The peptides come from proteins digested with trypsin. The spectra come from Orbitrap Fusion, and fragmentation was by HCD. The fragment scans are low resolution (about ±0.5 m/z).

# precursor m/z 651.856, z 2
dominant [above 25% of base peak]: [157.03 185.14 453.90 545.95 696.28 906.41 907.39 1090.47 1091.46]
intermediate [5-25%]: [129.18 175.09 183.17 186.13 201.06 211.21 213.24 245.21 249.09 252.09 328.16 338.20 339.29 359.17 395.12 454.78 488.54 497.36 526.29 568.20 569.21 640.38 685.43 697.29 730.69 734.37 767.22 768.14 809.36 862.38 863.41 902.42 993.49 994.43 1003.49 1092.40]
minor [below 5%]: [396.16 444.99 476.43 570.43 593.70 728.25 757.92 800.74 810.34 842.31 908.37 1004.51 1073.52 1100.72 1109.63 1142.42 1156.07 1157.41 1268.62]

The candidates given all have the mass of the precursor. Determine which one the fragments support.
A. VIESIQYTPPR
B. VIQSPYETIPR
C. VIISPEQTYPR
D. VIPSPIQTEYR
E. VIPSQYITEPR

It is D, VIPSPIQTEYR.

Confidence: firm
Peak annotations: y1+ at 175.09 | y2+ at 338.20 | y4+ at 568.20 | y5+ at 696.28 | y6+ at 809.36 | y7+ at 906.41 | y7++ at 453.90 | y8+ at 993.49 | y8++ at 497.36 | y9+ at 1090.47 | y9++ at 545.95 | b2+ at 213.24 | y1-H2O+ at 157.03 | y9-NH3+ at 1073.52 | a2+ at 185.14 | y5+ isotope at 697.29 | y6+ isotope at 810.34 | y7+ isotope at 907.39 | y8+ isotope at 994.43 | y9+ isotope at 1091.46